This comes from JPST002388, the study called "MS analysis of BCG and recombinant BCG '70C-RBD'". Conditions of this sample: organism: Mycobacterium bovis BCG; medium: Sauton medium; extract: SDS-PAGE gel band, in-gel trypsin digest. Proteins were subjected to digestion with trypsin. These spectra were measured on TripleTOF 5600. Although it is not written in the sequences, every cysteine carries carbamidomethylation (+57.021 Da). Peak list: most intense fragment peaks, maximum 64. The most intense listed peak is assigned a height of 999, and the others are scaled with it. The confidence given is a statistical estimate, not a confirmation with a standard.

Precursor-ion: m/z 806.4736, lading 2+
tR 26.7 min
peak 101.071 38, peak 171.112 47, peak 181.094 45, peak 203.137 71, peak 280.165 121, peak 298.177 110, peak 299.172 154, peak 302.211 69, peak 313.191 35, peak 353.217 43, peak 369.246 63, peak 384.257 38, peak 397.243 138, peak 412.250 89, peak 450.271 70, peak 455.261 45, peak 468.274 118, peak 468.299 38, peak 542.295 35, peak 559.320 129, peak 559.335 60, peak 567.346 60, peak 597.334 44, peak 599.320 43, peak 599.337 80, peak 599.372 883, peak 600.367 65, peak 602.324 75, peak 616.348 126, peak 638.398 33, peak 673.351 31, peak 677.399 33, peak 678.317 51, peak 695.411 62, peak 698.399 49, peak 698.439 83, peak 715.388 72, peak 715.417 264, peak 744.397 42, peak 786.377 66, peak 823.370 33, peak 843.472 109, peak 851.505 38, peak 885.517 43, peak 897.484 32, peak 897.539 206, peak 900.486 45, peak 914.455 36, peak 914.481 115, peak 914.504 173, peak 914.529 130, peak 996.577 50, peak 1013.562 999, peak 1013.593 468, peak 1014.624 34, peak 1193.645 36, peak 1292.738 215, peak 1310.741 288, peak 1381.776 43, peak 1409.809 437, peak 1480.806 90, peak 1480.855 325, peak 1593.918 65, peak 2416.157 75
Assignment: VAQIFGVQAVPTVVAL
Conf.: 99%
Mods: none
Theoretical neutral mass: 1610.9396 Da
Explained intensity: 64%
Cleavages seen: 12 of 15
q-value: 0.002
Termini: one end was not made by the enzyme
Order not shown by the fragments: V1-A2, P11-V13
Annotated peaks: 101.071: Imm-Q | 171.112: b(2) | 203.137: y(2) | 280.165: internal VPT-18 | 298.177: internal VPT | 299.172: b(3) | 302.211: y(3) | 384.257: a(4) | 397.243: internal VPTV | 412.250: b(4) | 468.274: internal PTVVA | 542.295: b(5)-17 | 559.320: b(5) | 599.320: b(6)-17 | 599.372: y(6) | 600.367: y(6) isotope | 616.348: b(6) | 698.399: b(7)-17 | 698.439: y(7) | 715.417: b(7) | 843.472: b(8) | 897.484: b(9)-17 | 897.539: y(9) | 914.504: b(9) | 1013.593: b(10) | 1193.645: b(12)-18 | 1292.738: b(13)-18 | 1310.741: b(13) | 1409.809: b(14) | 1480.855: b(15)